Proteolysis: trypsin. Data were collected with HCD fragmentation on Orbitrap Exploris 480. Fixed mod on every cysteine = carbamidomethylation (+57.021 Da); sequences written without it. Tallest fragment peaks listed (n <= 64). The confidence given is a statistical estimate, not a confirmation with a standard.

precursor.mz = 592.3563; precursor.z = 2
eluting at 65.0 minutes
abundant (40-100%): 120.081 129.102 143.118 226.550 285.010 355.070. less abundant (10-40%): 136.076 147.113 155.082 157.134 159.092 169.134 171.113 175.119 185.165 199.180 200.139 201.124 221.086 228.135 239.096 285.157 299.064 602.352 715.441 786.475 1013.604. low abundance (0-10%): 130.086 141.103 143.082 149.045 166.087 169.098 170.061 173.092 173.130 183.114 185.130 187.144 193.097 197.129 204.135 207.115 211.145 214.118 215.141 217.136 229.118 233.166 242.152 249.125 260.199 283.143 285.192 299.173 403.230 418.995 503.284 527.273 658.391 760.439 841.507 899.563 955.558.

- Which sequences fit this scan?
  AVNIALVNELK
P(correct): 0.99
Competing matches: none

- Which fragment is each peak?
  147.113 is y1, 260.199 is y2, 503.284 is y4, 602.352 is y5, 715.441 is y6, 786.475 is y7, 899.563 is y8, 1013.604 is y9, 171.113 is b2, 285.157 is b3, 129.102 is y1-H2O, 130.086 is y1-NH3, 143.118 is a2, 299.173 is int. NIA

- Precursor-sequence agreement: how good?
  Expected m/z 592.3559; deviation +0.7 ppm.